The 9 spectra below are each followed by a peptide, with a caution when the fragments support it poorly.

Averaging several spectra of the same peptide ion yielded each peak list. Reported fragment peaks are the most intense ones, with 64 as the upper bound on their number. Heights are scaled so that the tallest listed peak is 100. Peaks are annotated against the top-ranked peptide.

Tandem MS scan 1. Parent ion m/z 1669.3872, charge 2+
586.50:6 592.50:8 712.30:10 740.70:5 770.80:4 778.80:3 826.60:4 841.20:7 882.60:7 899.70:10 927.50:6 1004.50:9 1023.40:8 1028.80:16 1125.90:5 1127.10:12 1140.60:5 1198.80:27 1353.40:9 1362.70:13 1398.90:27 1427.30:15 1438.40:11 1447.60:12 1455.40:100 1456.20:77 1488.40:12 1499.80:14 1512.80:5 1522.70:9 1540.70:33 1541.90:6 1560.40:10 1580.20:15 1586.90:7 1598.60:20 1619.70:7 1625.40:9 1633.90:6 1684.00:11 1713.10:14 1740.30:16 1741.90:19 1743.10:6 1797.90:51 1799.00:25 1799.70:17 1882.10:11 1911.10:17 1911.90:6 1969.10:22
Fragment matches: y9+ (1028.80), y11+ (1198.80), y13+ (1398.90), y14+ (1499.80), y15+ (1586.90), y16+ (1684.00), y18+ (1797.90), y19+ (1911.10), y27++ (1362.70), y29++ (1455.40), y32++ (1633.90), b15+ (1540.70), y8-NH3+ (882.60), y31-H2O++ (1560.40), b10-H2O+ (1004.50), b15-H2O+ (1522.70), y8+ or y18++ (899.70), y18+ M+1 (1799.00), y19+ M+1 (1911.90)
Possible peptides:
* AELDGKPVIVC(cam)STGIGGPSTSIAVEELAQLGIR, probability 90%
Modifications: carbamidomethylation on C11
Monoisotopic mass: 3336.7599 Da
Explained intensity: 51%
Backbone bonds with an ion: 11 of 32
Source protein: Uridine phosphorylase (udp, P12758)
Position in protein: 55-87
Taxon: Escherichia coli

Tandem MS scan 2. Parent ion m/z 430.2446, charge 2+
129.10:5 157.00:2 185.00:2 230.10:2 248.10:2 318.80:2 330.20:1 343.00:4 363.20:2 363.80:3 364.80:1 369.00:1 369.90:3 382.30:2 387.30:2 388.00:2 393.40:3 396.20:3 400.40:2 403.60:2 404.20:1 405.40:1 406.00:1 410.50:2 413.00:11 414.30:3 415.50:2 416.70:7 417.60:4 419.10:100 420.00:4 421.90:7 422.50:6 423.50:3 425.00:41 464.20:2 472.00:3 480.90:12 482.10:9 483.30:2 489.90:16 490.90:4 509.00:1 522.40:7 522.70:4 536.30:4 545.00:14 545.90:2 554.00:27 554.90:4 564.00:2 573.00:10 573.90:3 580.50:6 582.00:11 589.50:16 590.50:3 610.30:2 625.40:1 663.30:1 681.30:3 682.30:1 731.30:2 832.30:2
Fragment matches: y3+ (419.10), y4+ (489.90), y7+ (731.30), b5+ (369.90), b7+ (554.00), a6+ (413.00), y3+ M+1 (420.00), y4+ M+1 (490.90), b7+ M+1 (554.90)
Possible peptides:
* GAALGALMR, probability 80%
* none of these, probability 20%

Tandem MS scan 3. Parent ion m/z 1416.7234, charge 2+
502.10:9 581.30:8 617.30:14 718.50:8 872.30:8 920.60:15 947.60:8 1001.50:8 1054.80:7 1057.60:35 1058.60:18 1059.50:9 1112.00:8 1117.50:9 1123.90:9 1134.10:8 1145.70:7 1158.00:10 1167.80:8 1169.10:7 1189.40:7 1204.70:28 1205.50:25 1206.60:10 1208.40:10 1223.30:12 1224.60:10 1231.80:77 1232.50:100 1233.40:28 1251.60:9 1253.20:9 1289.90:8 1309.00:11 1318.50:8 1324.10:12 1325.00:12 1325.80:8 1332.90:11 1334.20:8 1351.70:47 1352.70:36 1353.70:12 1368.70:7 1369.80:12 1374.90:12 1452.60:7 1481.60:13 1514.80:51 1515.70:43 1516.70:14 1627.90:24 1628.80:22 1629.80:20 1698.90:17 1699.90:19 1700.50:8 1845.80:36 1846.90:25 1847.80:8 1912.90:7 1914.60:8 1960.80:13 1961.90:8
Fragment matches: y8+ (920.60), y9+ (1057.60), y10+ (1204.70), y11+ (1351.70), y12+ (1514.80), y13+ (1627.90), y14+ (1698.90), y15+ (1845.80), y17++ (1054.80), y21++ (1231.80), b13+ (1318.50), b14+ (1481.60), b15+ (1628.80), b17+ (1912.90), b22++ (1251.60), y19-H2O++ (1145.70), b11-NH3+ (1117.50), y9+ M+1 (1058.60), y11+ M+1 (1352.70), y12+ M+1 (1515.70), b15+ M+1 (1629.80), y14+ M+1 (1699.90), y15+ M+1 (1846.90)
Possible peptides:
* GEAIPGSLFDFALYFFHNYQALLAK, probability 99%
Modifications: none
Monoisotopic mass: 2831.4323 Da
Explained intensity: 53%
Backbone bonds with an ion: 11 of 24
Source protein: Malate synthase A (aceB, P08997)
Position in protein: 181-205
Taxon: Escherichia coli

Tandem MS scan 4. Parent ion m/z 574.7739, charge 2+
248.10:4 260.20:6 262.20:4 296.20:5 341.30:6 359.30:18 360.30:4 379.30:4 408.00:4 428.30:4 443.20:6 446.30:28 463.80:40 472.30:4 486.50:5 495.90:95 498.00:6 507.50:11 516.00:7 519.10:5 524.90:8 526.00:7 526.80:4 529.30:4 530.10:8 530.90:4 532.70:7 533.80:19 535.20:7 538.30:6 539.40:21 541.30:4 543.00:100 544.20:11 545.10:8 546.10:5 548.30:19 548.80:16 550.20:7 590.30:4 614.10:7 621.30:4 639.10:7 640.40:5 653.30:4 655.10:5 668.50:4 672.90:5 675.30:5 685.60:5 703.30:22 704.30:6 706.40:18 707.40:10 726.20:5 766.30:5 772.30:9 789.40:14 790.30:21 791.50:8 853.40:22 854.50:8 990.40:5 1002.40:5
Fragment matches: y2+ (262.20), y3+ (359.30), y4+ (446.30), y6+ (706.40), y7+ (853.40), y8+ (990.40), y8++ (495.90), y9++ (539.40), b3+ (296.20), b4+ (443.20), b5+ (590.30), b6+ (703.30), b7+ (790.30), b9+ (1002.40), y4-H2O+ (428.30), y5-H2O+ (541.30), b7-H2O+ (772.30), a6+ (675.30), y3+ M+1 (360.30), b6+ M+1 (704.30), y6+ M+1 (707.40), y7+ M+1 (854.50)
Possible peptides:
* ASHM(ox)FLSPDK, probability 99%
Modifications: oxidation on M4
Monoisotopic mass: 1147.5332 Da
Explained intensity: 43%
Backbone bonds with an ion: 9 of 9
Source protein: Phospho-2-dehydro-3-deoxyheptonate aldolase, Trp-sensitive (aroH, P00887)
Position in protein: 204-213
Taxon: Escherichia coli

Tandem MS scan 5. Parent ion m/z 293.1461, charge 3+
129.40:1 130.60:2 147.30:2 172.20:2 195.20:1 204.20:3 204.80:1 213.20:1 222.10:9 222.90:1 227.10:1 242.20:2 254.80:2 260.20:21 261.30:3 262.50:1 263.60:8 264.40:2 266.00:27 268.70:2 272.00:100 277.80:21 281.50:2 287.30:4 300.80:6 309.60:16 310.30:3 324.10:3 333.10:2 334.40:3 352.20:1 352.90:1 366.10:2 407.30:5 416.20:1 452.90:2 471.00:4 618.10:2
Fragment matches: y1+ (147.30), y2+ (260.20), y3+ (407.30), y3++ (204.20), y4++ (277.80), b3+ (324.10), b4+ (471.00), b5++ (309.60), b6++ (366.10), parent-H2O+++ (287.30)
Possible peptides:
* GHEFM(ox)LK, probability 99%
Modifications: oxidation on M5
Monoisotopic mass: 876.4164 Da
Explained intensity: 30%
Backbone bonds with an ion: 4 of 6
Source protein: Respiratory nitrate reductase 1 alpha chain (narG, P09152)
Position in protein: 724-730
Taxon: Escherichia coli

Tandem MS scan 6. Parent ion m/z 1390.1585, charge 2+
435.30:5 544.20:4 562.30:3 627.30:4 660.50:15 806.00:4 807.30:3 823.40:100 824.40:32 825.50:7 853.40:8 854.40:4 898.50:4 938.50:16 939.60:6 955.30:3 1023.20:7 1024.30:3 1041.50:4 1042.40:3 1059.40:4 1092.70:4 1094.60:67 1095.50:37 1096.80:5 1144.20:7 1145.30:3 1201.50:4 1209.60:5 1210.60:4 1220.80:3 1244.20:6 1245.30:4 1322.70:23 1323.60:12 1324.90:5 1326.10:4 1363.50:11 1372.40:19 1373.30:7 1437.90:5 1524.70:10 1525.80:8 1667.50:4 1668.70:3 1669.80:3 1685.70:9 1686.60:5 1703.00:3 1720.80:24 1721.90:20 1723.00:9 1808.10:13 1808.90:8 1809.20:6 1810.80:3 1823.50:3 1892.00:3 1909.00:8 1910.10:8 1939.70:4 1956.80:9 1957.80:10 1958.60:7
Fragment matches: y3+ (435.30), y5+ (660.50), y6+ (823.40), y7+ (938.50), y9+ (1094.60), y10+ (1209.60), y11+ (1322.70), y12+ (1437.90), y13+ (1524.70), y15+ (1720.80), y16+ (1808.10), y17+ (1909.00), y20++ (1144.20), y22++ (1244.20), b9+ (1059.40), b15+ (1685.70), b18+ (1956.80), y15-H2O+ (1703.00), y17-NH3+ (1892.00), b5-H2O+ (562.30), b7-H2O+ (853.40), b9-H2O+ (1041.50), y6+ M+1 (824.40), y7+ M+1 (939.60), y9+ M+1 (1095.50), y10+ M+1 (1210.60), y11+ M+1 (1323.60), y13+ M+1 (1525.80), b15+ M+1 (1686.60), y15+ M+1 (1721.90), y16+ M+1 (1808.90), y17+ M+1 (1910.10), b18+ M+1 (1957.80)
Possible peptides:
* EYSLSQYTSPVSDLDGVDYPKPYR, probability 99%
Modifications: none
Monoisotopic mass: 2778.3025 Da
Explained intensity: 76%
Backbone bonds with an ion: 14 of 23
Source protein: Protein/nucleic acid deglycase 1 (hchA, P31658)
Position in protein: 23-46
Taxon: Escherichia coli

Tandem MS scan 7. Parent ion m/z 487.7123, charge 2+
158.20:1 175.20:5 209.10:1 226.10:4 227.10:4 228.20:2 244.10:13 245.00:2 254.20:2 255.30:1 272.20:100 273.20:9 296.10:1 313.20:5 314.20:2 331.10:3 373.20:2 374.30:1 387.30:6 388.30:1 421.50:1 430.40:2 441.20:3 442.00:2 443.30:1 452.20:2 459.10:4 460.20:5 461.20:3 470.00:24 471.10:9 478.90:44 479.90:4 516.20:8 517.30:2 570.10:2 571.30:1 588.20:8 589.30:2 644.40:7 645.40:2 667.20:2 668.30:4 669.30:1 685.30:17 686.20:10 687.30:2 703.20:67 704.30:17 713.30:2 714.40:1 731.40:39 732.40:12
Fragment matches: y1+ (175.20), y2+ (272.20), y3+ (387.30), y4+ (516.20), y5+ (644.40), y6+ (731.40), b2+ (244.10), b3+ (331.10), b4+ (459.10), b5+ (588.20), b6+ (703.20), y2-H2O+ (254.20), y6-H2O+ (713.30), b2-H2O+ (226.10), b2-NH3+ (227.10), b3-H2O+ (313.20), b4-H2O+ (441.20), b5-H2O+ (570.10), b6-H2O+ (685.30), parent-H2O++ (478.90), y3+ M+1 (388.30), y4+ M+1 (517.30), b5+ M+1 (589.30), y5+ M+1 (645.40), b6+ M+1 (704.30), y6+ M+1 (732.40)
Possible peptides:
* DQSQEDPR, probability 99%
Modifications: none
Monoisotopic mass: 973.4101 Da
Explained intensity: 80%
Backbone bonds with an ion: 6 of 7
Source protein: Succinate--CoA ligase [ADP-forming] subunit beta (sucC, P0A836)
Position in protein: 234-241
Taxon: Escherichia coli

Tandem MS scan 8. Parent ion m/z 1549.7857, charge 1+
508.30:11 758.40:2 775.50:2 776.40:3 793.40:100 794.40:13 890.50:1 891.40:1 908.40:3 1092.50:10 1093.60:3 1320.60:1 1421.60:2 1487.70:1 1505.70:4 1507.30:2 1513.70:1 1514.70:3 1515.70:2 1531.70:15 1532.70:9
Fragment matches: y4+ (508.30), y7+ (793.40), y8+ (908.40), y10+ (1092.50), y13+ (1421.60), parent-H2O+ (1531.70), y7+ M+1 (794.40), y10+ M+1 (1093.60)
Possible peptides:
* GATVELADGVEGYLR, probability 90%
Modifications: none
Monoisotopic mass: 1548.7784 Da
Explained intensity: 83%
Backbone bonds with an ion: 5 of 14
Source protein: Small ribosomal subunit protein bS1 (rpsA, P0AG67)
Position in protein: 465-479
Taxon: Escherichia coli

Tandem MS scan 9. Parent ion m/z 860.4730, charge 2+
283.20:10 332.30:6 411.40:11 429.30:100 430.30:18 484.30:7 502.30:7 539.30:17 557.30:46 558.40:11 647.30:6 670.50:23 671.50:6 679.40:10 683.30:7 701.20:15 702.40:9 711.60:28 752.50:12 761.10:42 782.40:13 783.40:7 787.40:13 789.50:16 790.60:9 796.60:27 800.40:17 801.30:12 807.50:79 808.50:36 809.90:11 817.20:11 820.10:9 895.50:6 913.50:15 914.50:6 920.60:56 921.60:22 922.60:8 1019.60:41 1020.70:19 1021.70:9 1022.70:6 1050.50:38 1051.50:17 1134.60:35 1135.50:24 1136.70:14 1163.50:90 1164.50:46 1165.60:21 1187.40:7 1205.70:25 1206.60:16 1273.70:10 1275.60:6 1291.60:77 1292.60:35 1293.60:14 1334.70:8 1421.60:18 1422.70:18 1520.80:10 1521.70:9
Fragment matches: y3+ (332.30), y4+ (429.30), y5+ (557.30), y6+ (670.50), y7+ (807.50), y8+ (920.60), y9+ (1019.60), y10+ (1134.60), y11+ (1205.70), y12+ (1334.70), y13+ (1421.60), y13++ (711.60), y14+ (1520.80), y14++ (761.10), b7+ (701.20), b8+ (800.40), b9+ (913.50), b10+ (1050.50), b11+ (1163.50), b12+ (1291.60), b15++ (787.40), y5-H2O+ (539.30), y7-H2O+ (789.50), b7-H2O+ (683.30), b8-H2O+ (782.40), b9-H2O+ (895.50), b12-H2O+ (1273.70), y4+ M+1 (430.30), y5+ M+1 (558.40), y6+ M+1 (671.50), y7-H2O+ M+1 (790.60), y7+ M+1 (808.50), b9+ M+1 (914.50), y8+ M+1 (921.60), y9+ M+1 (1020.70), b10+ M+1 (1051.50), y10+ M+1 (1135.50), b11+ M+1 (1164.50), y11+ M+1 (1206.60), b12+ M+1 (1292.60), y13+ M+1 (1422.70), y14+ M+1 (1521.70)
Possible peptides:
* AQVSEADVIHLKPGQK, probability 99%
Modifications: none
Monoisotopic mass: 1718.9315 Da
Explained intensity: 83%
Backbone bonds with an ion: 13 of 15
Source protein: Macrolide export protein MacA (macA, P75830)
Position in protein: 227-242
Taxon: Escherichia coli

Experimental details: The sample was prepared from Escherichia coli. Fragmentation method: CID. Fragments were measured at unit resolution, so match them within 0.5 m/z.